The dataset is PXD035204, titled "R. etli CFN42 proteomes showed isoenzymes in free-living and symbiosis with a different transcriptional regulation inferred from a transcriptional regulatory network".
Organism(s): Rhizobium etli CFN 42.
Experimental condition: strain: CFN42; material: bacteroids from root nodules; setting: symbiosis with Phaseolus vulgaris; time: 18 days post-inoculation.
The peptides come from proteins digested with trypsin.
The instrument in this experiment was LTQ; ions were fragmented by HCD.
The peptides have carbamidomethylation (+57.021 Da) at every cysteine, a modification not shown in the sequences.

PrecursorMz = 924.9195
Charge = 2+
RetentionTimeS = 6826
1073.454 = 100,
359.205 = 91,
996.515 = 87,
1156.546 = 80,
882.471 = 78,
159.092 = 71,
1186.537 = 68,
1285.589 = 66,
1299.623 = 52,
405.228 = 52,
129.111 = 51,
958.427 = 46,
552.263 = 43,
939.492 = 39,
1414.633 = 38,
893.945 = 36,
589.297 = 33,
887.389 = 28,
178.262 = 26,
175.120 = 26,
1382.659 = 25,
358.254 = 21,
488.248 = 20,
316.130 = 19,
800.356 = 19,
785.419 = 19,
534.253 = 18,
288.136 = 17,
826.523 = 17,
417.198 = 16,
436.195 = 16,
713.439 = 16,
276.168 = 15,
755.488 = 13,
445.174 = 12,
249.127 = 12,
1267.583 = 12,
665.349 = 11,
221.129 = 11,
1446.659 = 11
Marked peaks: [(175.120, "y1"), (359.205, "y3"), (488.248, "y4"), (589.297, "y5"), (785.419, "y7"), (882.471, "y8"), (939.492, "y9"), (996.515, "y10"), (1156.546, "y11"), (1285.589, "y12"), (1414.633, "y13"), (249.127, "b2"), (1267.583, "y12-H2O"), (417.198, "b3-H2O"), (221.129, "a2"), (288.136, "internal TW"), (316.130, "internal WE"), (445.174, "internal WEE"), (159.092, "imm(W)")]
Candidate peptides:
1) FTWEECGGPPVTEPSR (99%)
Modified residues: only the fixed ones
Chemical formula: C81H117N21O27S
Calculated mass: 1847.8148 Da
Precursor mass error: +5.2 ppm
Explained intensity: 52%
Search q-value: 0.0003
Protein match: histidine kinase (RHE_CH03609, Q2K472)
Position in protein: 492-507